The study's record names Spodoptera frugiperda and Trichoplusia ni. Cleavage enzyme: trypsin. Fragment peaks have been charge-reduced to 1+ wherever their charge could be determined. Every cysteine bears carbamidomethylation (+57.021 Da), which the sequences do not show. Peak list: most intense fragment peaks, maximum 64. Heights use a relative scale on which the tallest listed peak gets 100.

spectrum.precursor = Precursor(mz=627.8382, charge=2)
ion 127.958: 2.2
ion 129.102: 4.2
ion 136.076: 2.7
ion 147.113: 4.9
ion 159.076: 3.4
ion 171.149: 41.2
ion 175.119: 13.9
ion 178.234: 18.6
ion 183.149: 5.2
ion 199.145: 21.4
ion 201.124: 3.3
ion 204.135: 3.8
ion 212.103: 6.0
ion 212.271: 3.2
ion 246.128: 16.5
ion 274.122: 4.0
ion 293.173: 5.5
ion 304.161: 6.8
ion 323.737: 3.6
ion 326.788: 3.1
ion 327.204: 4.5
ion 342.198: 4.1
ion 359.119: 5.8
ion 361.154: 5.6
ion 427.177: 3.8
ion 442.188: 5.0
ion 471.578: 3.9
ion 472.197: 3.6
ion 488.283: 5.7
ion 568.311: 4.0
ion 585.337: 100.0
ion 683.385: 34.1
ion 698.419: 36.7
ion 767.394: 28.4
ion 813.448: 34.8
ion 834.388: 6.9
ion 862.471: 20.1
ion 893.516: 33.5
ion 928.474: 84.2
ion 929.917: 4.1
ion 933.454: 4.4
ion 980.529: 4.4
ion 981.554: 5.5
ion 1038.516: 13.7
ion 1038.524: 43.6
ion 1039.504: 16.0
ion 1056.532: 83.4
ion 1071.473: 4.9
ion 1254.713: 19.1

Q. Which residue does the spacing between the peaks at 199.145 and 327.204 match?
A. They sit 128.059 apart, and that matches glutamine (Q) (residue mass 128.059).

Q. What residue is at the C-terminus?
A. That is arginine (R).

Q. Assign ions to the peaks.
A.
175.12: y1 +R
304.16: y2 +E
488.28: y4 +AI
585.34: y5 +P
293.17: y5(2+)
698.42: y6 +L
813.45: y7 +D
928.47: y8 +D
1056.53: y9 +Q
199.15: b2 +VV
327.20: b3 +Q
767.39: b7
568.31: y5-NH3
1038.52: y9-H2O
1039.50: y9-NH3
171.15: a2
359.12: QDD internal

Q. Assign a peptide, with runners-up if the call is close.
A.
* VVQDDLPAIER (prob. 99%)

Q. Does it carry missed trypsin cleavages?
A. The peptide contains none.

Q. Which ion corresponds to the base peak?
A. At m/z 585.337 the ion is y5, which denotes the last 5 residues (PAIER), charge 1+.